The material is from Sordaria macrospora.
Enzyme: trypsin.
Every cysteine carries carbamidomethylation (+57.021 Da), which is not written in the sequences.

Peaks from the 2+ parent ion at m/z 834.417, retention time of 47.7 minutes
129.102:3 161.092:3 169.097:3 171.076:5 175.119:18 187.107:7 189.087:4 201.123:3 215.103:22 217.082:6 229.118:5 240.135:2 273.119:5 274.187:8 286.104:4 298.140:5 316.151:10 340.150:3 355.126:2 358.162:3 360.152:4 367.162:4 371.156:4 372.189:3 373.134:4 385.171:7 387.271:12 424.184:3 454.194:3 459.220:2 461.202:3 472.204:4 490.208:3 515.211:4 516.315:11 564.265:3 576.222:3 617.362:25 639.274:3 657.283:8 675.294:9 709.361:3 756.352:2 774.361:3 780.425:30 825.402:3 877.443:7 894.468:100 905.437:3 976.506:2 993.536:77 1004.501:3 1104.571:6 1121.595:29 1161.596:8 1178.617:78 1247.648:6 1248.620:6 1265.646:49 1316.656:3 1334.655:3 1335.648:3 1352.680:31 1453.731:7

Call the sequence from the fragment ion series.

Converting the precursor at m/z 834.417 (2+) to neutral mass gives 1666.819 Da.

Stepping through the y ions from the C-terminus, beginning from water plus a proton (19.018):
y1 175.119: +156.101 = R
y2 274.187: +99.068 = V
y3 387.271: +113.084 = L/I
y4 516.315: +129.044 = E
y5 617.362: +101.047 = T
y6 780.425: +163.063 = Y
y7 894.468: +114.043 = N
y8 993.536: +99.068 = V
y9 1121.595: +128.059 = Q
y10 1178.617: +57.022 = G
y11 1265.646: +87.029 = S
y12 1352.680: +87.034 = S
y13 1453.731: +101.051 = T
Step from the final y ion to the whole peptide (MH+): 214.10 = maybe D + V; order not shown

b ions, from the N-terminus, starting at a proton (1.007):
b2 215.103: +214.096 = maybe D + V; order not shown
b3 316.151: +101.048 = T
b? 675.294: +359.143 = a gap, left open
b? 774.361: +99.067 = V

Together the steps give <gap 214.096>TSSGQVNYTELVR, with each open stretch written as its mass. L = Leu or Ile.

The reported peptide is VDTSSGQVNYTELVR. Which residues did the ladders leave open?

- VD: calculated 214.095, observed 214.096
Total: 1666.816 Da calculated, 1666.819 Da from the precursor.

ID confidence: near certain
Fragment matches: 175.119 [y1+], 274.187 [y2+], 387.271 [y3+], 516.315 [y4+], 617.362 [y5+], 780.425 [y6+], 894.468 [y7+], 993.536 [y8+], 1121.595 [y9+], 1178.617 [y10+], 1265.646 [y11+], 1352.680 [y12+], 1453.731 [y13+], 215.103 [b2+], 316.151 [b3+], 675.294 [b7+], 774.361 [b8+], 877.443 [y7-NH3+], 976.506 [y8-NH3+], 1104.571 [y9-NH3+], 1161.596 [y10-NH3+], 1247.648 [y11-H2O+], 1248.620 [y11-NH3+], 1335.648 [y12-NH3+], 298.140 [b3-H2O+], 385.171 [b4-H2O+], 472.204 [b5-H2O+], 657.283 [b7-H2O+], 756.352 [b8-H2O+], 187.107 [a2+], 161.092 [int. TS-CO], 171.076 [int. TS-H2O], 189.087 [int. TS], 217.082 [int. DT], 273.119 [int. SGQ], 360.152 [int. SSGQ], 372.189 [int. SGQV]